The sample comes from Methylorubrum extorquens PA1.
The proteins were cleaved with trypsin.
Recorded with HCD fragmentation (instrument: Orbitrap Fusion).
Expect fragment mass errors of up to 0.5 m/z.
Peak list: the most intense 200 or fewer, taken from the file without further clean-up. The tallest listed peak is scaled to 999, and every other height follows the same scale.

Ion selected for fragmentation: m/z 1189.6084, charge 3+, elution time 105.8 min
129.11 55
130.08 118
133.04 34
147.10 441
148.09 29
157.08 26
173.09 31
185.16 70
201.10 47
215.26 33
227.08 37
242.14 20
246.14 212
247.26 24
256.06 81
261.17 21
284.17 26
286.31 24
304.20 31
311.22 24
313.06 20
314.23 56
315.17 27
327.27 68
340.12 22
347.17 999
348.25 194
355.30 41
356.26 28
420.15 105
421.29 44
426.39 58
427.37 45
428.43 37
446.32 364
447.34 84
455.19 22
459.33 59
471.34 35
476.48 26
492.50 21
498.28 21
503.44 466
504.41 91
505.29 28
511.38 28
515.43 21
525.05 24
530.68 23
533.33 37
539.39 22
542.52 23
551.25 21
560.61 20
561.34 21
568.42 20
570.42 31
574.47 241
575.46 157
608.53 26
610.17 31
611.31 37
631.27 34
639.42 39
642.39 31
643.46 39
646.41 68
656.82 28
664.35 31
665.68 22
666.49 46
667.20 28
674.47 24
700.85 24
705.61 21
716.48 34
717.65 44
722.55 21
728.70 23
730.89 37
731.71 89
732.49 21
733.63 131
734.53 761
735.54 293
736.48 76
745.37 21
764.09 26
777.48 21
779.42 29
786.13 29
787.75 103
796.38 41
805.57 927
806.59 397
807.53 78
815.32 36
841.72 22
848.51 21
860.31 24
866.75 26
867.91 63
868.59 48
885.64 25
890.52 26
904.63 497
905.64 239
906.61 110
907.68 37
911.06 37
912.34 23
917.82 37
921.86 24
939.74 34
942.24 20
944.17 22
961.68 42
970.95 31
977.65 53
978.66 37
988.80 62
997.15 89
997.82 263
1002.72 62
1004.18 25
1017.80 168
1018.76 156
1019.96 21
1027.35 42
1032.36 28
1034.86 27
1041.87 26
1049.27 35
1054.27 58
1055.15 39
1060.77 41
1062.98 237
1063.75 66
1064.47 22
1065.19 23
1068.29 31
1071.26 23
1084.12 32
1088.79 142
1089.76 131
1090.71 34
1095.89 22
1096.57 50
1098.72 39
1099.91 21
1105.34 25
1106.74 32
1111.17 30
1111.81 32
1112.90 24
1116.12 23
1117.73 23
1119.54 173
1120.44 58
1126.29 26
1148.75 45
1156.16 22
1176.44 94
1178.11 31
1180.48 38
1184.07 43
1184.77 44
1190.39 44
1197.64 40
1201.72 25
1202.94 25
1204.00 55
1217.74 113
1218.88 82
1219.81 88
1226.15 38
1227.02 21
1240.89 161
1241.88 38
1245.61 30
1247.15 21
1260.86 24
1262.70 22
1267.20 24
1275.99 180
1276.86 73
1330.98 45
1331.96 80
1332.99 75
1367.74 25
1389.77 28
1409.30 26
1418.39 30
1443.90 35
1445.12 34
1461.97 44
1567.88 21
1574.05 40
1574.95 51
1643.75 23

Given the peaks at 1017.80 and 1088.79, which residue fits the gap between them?
The gap comes to 70.99. The residue that fits is alanine (A), residue mass 71.04.

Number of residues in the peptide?
It contains 37 residues.

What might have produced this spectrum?
* ALAVAGLHPATGGSGAELC[Carbamidomethyl]SGDMLLEALVAC[Carbamidomethyl]AGVTVK (prob. 0.99)

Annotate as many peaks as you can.
ion	m/z
y1+	147.10
y2+	246.14
y3+	347.17
y4+	446.32
y5+	503.44
y6+	574.47
y7+	734.53
y8+	805.57
y9+	904.63
y10+	1017.80
y11+	1088.79
y12+	1217.74
y14+	1443.90
y15+	1574.95
y19++	997.82
b2+	185.16
b3+	256.06
b4+	355.30
b5+	426.39
b8+	733.63
b11+	1002.72
b15+	1260.86
b16+	1331.96
b18+	1574.05
b18++	787.75
b22++	997.15
b23++	1062.98
b27++	1275.99
y1-NH3+	130.08
y4+ 13C	447.34
y5+ 13C	504.41
y7+ 13C	735.54
y8+ 13C	806.59
y9+ 13C	905.64
y12+ 13C	1218.88
b16+ 13C	1332.99